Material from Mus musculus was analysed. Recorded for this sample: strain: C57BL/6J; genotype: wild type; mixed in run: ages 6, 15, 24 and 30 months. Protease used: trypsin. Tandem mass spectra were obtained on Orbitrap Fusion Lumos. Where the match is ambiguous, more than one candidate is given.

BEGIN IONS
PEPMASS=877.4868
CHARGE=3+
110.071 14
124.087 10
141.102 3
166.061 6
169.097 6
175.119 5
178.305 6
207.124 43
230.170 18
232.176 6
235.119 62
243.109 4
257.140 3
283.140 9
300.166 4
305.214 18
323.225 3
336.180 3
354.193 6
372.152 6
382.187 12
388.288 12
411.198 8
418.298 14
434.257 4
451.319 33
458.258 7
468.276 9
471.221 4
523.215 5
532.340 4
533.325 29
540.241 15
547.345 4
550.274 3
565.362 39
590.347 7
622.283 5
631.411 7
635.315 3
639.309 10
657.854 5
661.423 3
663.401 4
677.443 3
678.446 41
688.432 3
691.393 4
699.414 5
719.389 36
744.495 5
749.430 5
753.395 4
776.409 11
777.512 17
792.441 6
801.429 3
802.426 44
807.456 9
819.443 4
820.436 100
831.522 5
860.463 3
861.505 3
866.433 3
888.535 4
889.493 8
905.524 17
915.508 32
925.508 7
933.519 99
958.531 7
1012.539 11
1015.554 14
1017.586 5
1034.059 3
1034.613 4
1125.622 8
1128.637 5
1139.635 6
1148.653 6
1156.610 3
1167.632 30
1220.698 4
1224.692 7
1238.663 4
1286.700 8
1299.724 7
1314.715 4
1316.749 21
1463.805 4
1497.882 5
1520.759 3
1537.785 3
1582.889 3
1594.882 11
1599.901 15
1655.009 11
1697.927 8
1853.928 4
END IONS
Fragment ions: Imm-H at 110.071, internal PA-CO at 141.102, internal PA at 169.097, internal PH-CO at 207.124, internal PH at 235.119, internal NQ at 243.109, internal PAN at 283.140, whole tag at 305.214, internal NQE at 372.152, internal PHF at 382.187, internal PANQ at 411.198, b1 at 418.298, y1 at 451.319, internal NQEV at 471.221, b2 at 533.325, internal PANQE at 540.241, internal PHFPA at 550.274, y2 at 565.362, b3 at 590.347, internal PANQEV at 639.309, b9^2+ at 657.854, y3-NH3 at 661.423, y3 at 678.446, a4 at 691.393, b4 at 719.389, y4 at 777.512, a5 at 792.441, b5-H2O at 802.426, b5 at 820.436, a6 at 905.524, b6-H2O at 915.508, b6 at 933.519, y15-NH3^2+ at 1012.539, y6-NH3 at 1017.586, y6 at 1034.613, a8 at 1139.635, y7 at 1148.653, b8 at 1167.632, y9-NH3 at 1299.724, y9 at 1316.749, y10 at 1463.805, y12 at 1697.927, b14 at 1853.928
Candidate: (+304.21)-LDGETIPHFPANQEVLNK(+304.21)
Confidence: near certain
Modifications: a TMTpro tag on the N-terminus and a TMTpro tag on K18; Formula: C106[13C]14H190N26[15N]4O35; Mass error: +0.9 ppm; Intensity explained: 71%; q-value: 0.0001; Neutral mass: 2629.439 Da